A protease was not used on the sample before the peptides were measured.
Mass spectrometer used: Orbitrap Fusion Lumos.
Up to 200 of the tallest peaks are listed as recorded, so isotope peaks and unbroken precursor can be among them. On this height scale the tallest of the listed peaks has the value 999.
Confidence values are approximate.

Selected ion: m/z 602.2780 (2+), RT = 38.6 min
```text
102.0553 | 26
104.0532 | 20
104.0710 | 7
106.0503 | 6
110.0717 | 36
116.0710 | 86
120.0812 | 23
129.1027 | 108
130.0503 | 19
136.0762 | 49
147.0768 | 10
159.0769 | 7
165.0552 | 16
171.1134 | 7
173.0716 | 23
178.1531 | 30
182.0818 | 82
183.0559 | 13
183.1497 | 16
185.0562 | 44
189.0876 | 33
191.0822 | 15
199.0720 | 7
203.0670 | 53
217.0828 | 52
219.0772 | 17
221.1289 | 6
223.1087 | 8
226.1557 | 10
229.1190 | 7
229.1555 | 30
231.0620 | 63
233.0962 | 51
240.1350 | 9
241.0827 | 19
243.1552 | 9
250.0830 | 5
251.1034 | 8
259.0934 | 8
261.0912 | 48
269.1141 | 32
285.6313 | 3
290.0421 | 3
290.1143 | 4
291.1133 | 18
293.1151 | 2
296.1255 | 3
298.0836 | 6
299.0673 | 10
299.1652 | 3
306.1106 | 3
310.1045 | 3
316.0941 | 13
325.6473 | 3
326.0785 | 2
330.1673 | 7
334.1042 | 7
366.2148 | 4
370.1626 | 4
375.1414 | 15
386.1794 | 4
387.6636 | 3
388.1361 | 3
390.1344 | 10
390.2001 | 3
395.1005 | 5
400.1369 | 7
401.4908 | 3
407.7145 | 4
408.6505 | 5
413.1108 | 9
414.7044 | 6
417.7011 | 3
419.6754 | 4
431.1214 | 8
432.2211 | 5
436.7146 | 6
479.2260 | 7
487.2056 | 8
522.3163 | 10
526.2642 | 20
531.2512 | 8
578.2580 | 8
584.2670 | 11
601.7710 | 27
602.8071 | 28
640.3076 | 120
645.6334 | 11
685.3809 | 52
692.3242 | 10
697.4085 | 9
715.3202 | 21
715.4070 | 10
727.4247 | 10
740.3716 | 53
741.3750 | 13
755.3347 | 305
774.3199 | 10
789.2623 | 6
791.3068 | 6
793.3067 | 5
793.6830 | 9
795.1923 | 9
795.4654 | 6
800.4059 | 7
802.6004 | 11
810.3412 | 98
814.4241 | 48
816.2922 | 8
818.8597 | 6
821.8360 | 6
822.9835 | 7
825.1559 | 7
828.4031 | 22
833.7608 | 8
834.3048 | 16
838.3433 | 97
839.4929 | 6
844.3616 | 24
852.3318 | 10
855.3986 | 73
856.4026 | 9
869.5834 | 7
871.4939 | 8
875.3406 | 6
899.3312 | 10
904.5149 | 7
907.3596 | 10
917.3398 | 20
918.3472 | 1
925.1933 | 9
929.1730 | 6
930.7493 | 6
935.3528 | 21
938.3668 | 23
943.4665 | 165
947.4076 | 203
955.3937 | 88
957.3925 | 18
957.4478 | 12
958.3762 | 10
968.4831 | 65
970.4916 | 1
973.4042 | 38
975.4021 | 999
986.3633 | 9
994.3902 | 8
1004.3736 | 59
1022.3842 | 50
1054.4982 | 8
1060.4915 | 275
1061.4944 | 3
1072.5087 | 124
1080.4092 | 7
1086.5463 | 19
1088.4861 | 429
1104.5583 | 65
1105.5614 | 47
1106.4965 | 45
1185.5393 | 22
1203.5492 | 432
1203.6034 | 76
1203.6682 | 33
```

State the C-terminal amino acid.
Proline, i.e. P.

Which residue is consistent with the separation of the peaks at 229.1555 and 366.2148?
The gap amounts to 137.0593; the matching residue is histidine (H) at residue mass 137.0589.

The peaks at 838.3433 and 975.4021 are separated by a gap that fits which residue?
The match is histidine (H): gap 137.0588, residue mass 137.0589.

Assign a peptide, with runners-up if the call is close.
MEEEYRHIP
Confidence: 99%

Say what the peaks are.
  102.0553 imm. E
  104.0532 imm. M
  110.0717 imm. H
  116.0710 y1
  136.0762 imm. Y
  229.1555 y2
  233.0962 a2
  241.0827 internal EE-H2O
  259.0934 internal EE
  261.0912 b2
  293.1151 internal EY
  366.2148 y3
  388.1361 internal EEE
  390.1344 b3
  407.7145 y6++
  419.6754 b6++
  522.3163 y4
  578.2580 internal EEYR
  685.3809 y5
  814.4241 y6
  838.3433 b6
  943.4665 y7
  947.4076 a7
  957.3925 b7-H2O
  958.3762 b7-NH3
  975.4021 b7
  1054.4982 y8-H2O
  1060.4915 a8
  1061.4944 a8 M+1
  1072.5087 y8
  1088.4861 b8
  1203.5492 p